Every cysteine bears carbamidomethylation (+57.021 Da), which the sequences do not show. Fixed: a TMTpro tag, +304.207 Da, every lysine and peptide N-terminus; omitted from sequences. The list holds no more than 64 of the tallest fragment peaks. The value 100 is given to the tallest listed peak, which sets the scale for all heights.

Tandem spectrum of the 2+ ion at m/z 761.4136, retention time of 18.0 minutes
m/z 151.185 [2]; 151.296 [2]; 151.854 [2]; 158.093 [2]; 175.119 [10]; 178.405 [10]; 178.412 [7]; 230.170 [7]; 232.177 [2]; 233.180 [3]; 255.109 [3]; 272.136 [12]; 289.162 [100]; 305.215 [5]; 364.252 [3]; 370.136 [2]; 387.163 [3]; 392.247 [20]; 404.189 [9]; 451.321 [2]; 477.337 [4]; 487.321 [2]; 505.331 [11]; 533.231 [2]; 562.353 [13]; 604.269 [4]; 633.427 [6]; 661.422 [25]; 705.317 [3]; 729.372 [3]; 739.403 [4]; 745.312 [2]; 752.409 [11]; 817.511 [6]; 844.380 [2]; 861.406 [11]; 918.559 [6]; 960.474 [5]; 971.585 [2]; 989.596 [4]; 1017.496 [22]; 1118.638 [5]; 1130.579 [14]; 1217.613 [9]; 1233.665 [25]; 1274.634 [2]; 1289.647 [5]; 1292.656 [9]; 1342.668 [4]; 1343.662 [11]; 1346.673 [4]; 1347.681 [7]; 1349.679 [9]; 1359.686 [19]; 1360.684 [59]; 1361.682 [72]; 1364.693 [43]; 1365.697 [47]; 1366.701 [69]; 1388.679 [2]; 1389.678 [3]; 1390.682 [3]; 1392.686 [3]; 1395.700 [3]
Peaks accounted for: y1 (175.119), y2 (289.162), y3 (404.189), y4 (533.231), y5 (604.269), y6 (705.317), y8 (861.406), y9 (960.474), y10 (1017.496), y11 (1130.579), b1 (392.247), b2 (505.331), b3 (562.353), b4 (661.422), b6 (817.511), b7 (918.559), b8 (989.596), b9 (1118.638), b10 (1233.665), y1-NH3 (158.093), y2-NH3 (272.136), y3-NH3 (387.163), y7-NH3 (745.312), y8-NH3 (844.380), b2-H2O (487.321), b8-H2O (971.585), a1 (364.252), a2 (477.337), a4 (633.427), p-H2O^2 (752.409), tag ion (305.215)
Likeliest peptide: SIGVVGTAEDNR 99%
Molecular formula: C57[13C]7H109N17[15N]2O23; Precursor mass error: +0.5 ppm; Matched intensity: 45%; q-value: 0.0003; Peptide ends: one end was not made by the enzyme; Residues whose order the peaks leave open: V5-G6

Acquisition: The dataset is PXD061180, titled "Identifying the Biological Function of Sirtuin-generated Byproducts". The analysed material came from Homo sapiens. Conditions of this sample: strain: HCT116; material: cell lysate; extract: soluble fraction after 48-58 °C heat gradient; multiplexed treatments: water control, O-acetyl-ADP-ribose, ADP-ribose, nicotinamide, NAD, AMP (1 mM each). The proteins underwent trypsin digestion. Acquisition details: instrument Orbitrap Fusion Lumos, fragmentation HCD.